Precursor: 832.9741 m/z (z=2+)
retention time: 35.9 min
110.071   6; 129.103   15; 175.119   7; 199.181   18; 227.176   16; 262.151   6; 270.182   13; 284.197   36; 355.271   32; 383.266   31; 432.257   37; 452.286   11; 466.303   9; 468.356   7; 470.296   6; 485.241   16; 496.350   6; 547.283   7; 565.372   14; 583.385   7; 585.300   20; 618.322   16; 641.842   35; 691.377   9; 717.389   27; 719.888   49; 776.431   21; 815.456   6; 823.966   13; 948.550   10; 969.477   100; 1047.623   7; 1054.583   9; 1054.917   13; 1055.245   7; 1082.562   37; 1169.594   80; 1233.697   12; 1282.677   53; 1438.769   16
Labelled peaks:
y1 +R 175.119
y2 +S 262.151
y4 +AV 432.257
y5 +D 547.283
y6 +A 618.322
y7 +V 717.389
y9 +HD 969.477
y9^2+ 485.241
y10 +L 1082.562
y11 +S 1169.594
y11^2+ 585.300
y12 +L 1282.677
y12^2+ 641.842
y13^2+ +V 691.377
y14 +G 1438.769
y14^2+ 719.888
y15^2+ +L 776.431
b2 +LL 227.176
b3 +G 284.197
b4 +V 383.266
b5 +L 496.350
b6 +S 583.385
b9 +LHD 948.550
b10 +V 1047.623
b12 +AD 1233.697
b6-H2O 565.372
a2 199.181
a4 355.271
a5 468.356
p-H2O^2+ 823.966
int LGV 270.182
imm. H 110.071
Best candidate: LLGVLSLHDVADAVSR - confident
Modified residues: none
Chemical formula: C73H125N21O23
Error: +4.8 ppm
Matched intensity: 91%
Bond coverage: 13 of 15
Organism: Methanococcus maripaludis
Precursor neutral mass: 1663.934 Da
Residues whose order the peaks leave open: H8-D9, A13-V14

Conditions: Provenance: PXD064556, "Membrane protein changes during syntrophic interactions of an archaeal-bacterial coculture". Species listed for the study: Nitratidesulfovibrio vulgaris str. Hildenborough and Methanococcus maripaludis S2. For digestion, trypsin was used. Measured on Orbitrap Exploris 480 (HCD).